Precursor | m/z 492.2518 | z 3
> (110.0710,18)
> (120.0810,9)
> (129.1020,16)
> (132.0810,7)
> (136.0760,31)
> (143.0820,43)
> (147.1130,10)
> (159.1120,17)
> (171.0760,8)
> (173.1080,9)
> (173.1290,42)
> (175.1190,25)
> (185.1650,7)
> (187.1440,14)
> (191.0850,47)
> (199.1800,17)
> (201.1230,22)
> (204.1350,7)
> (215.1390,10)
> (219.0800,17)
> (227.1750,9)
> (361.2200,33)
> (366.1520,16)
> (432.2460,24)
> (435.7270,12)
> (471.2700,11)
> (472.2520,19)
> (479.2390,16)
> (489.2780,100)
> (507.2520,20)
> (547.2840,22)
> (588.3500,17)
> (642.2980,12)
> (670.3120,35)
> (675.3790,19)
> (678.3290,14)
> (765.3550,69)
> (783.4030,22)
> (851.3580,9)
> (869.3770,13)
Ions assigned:
mz,ion
110.0710,Imm-H
136.0760,Imm-Y
175.1190,y1
361.2200,y3
366.1520,b3
471.2700,y4-H2O
472.2520,y4-NH3
479.2390,b4
489.2780,y4
588.3500,y5
642.2980,b5
675.3790,y6
Interpretation: NNHLYGTSVQSVR (high)
Mods: none; Monoisotopic mass: 1473.7324 Da; Precursor error: +0.8 ppm; Explained intensity: 37%; Cleavages seen: 8 of 12; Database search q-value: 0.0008; Order not fixed by the main ion series: N1-H3, G6-T7, S11-V12

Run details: The sample originates from Mus musculus. Recorded for this sample: material: brain. The enzyme used for digestion was trypsin. Run on Q Exactive.